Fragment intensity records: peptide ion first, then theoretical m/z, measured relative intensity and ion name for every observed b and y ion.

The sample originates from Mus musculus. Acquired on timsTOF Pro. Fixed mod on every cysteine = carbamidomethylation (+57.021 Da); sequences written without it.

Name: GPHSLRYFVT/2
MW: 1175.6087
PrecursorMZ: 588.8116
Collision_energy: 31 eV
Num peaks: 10
492.257 336 b5
529.266 460 y4
648.358 226 b6
685.367 492 y5
798.451 523 y6
811.421 702 b7
885.483 999 y7
958.489 172 b8
1022.542 585 y8
1057.558 328 b9

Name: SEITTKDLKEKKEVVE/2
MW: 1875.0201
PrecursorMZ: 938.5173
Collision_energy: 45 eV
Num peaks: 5
431.214 999 b4
603.335 481 y5
660.356 617 b6
731.430 136 y6
860.472 395 y7

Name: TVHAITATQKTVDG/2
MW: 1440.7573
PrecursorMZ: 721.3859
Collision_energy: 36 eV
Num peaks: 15
338.182 430 b3
391.182 980 y4
409.219 187 b4
519.277 999 y5
522.303 663 b5
623.351 383 b6
647.336 411 y6
694.388 364 b7
795.436 84 b8
819.421 514 y8
920.468 868 y9
923.495 420 b9
1033.552 187 y10
1051.589 318 b10
1104.589 495 y11

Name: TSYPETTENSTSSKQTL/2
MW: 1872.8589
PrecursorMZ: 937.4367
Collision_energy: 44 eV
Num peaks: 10
352.150 741 b3
361.208 182 y3
576.335 772 y5
663.367 741 y6
679.293 848 b6
764.415 772 y7
780.341 318 b7
851.447 848 y8
965.490 999 y9
1023.427 636 b9

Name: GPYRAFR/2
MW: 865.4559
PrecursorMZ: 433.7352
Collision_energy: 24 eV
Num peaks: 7
322.187 870 y2
393.224 999 y3
474.246 448 b4
545.283 431 b5
549.326 439 y4
692.352 706 b6
712.389 190 y5

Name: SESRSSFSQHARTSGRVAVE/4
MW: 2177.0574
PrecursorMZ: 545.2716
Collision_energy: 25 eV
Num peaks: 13
523.291 293 y10(2+)
547.247 666 b5
567.252 946 b10(2+)
591.821 746 y11(2+)
630.357 320 y6
634.279 693 b6
655.850 893 y12(2+)
699.366 919 y13(2+)
772.900 120 y14(2+)
781.348 613 b7
818.437 999 y8
868.380 746 b8
996.438 586 b9

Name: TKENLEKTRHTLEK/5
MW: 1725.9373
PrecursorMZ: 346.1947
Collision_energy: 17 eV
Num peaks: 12
359.193 608 b3
389.239 381 y3
442.751 731 y7(2+)
473.235 783 b4
490.287 494 y4
506.799 360 y8(2+)
571.320 876 y9(2+)
586.320 679 b5
627.346 412 y5
627.862 999 y10(2+)
783.447 258 y6
884.495 196 y7

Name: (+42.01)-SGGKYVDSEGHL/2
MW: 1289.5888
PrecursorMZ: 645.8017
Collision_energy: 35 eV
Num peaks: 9
372.188 539 b4
535.251 528 b5
542.257 655 y5
634.320 539 b6
657.284 253 y6
749.346 368 b7
756.352 253 y7
919.416 999 y8
1022.443 528 b10

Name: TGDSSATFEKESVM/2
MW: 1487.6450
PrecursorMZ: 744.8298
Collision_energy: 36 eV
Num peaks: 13
336.159 772 y3
361.135 624 b4
448.167 999 b5
465.201 114 y4
519.205 806 b6
593.296 227 y5
620.252 601 b7
722.339 114 y6
767.321 590 b8
869.407 829 y7
896.363 647 b9
970.455 670 y8
1041.492 329 y9

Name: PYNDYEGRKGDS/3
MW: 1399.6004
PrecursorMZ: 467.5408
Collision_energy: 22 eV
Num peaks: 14
310.162 496 y6(2+)
375.166 225 b3
456.215 790 y8(2+)
490.193 705 b4
513.728 852 y9(2+)
562.294 387 y5
570.749 341 y10(2+)
590.773 472 b10(2+)
619.316 248 y6
648.286 434 b11(2+)
652.281 999 y11(2+)
748.358 310 y7
782.299 232 b6
1026.449 170 y9

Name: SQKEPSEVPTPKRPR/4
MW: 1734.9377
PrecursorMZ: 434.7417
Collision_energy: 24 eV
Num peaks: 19
327.214 147 y5(2+)
377.738 162 y6(2+)
393.685 138 b7(2+)
426.264 999 y7(2+)
428.273 106 y3
473.235 207 b4
475.798 160 y8(2+)
540.320 151 y9(2+)
556.368 86 y4
570.288 56 b5
583.836 118 y10(2+)
632.362 233 y11(2+)
653.421 215 y5
657.320 44 b6
696.883 91 y12(2+)
754.468 91 y6
786.363 200 b7
851.521 122 y7
885.431 146 b8

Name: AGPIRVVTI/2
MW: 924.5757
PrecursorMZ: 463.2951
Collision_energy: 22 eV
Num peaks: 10
339.203 240 b4
431.286 466 y4
495.304 456 b5
587.388 317 y5
594.372 221 b6
693.441 999 b7
700.472 432 y6
794.488 547 b8
797.524 591 y7
854.546 408 y8

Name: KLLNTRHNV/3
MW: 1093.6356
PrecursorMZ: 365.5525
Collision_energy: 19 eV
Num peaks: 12
369.188 765 y3
370.694 640 y6(2+)
427.236 460 y7(2+)
432.264 780 b7(2+)
483.778 882 y8(2+)
489.286 539 b8(2+)
525.289 367 y4
570.361 390 b5
626.337 983 y5
726.462 437 b6
740.380 999 y6
853.464 414 y7